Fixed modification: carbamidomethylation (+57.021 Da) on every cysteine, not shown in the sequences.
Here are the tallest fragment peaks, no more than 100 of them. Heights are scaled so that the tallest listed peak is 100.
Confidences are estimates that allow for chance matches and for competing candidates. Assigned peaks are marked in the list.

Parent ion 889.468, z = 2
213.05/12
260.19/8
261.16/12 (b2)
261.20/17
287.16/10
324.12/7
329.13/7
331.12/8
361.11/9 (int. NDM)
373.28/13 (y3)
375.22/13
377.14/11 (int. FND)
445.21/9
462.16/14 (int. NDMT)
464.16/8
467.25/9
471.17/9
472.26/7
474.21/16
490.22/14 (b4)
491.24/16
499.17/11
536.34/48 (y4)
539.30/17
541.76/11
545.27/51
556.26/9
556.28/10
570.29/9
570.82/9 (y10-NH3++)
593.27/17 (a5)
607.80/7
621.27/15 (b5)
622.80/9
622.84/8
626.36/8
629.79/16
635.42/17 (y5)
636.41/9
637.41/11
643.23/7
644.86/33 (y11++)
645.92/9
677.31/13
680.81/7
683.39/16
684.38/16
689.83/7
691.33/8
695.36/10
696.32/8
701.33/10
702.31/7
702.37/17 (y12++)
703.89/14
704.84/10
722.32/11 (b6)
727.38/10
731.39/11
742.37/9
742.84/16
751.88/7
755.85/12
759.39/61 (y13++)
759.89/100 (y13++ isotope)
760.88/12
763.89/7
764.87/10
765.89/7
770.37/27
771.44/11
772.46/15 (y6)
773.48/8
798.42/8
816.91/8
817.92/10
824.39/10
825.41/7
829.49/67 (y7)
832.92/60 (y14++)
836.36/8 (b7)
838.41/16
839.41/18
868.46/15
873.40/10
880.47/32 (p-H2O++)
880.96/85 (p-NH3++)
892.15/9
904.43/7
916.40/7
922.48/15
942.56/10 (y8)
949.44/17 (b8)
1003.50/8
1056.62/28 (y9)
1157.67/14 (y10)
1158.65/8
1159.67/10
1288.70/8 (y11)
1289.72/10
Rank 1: LFNDMTNLGHVYIIK
Certainty: very high, 99%
PTMs: none
Formula: C82H128N20O22S
Calculated monoisotopic mass: 1776.9233 Da
Matched intensity: 48%
Bonds covered: 12 of 14
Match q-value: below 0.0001
Precursor neutral mass: 1776.921 Da
Order taken from the database: I13-K15

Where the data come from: The biological material was derived from Flavobacterium sp. F52. Experimental condition: strain: DSM2064 (UW101); material: whole cells; medium: minimal A medium with xyloglucan. The digesting enzyme was trypsin. The mass spectrometer was Orbitrap Fusion.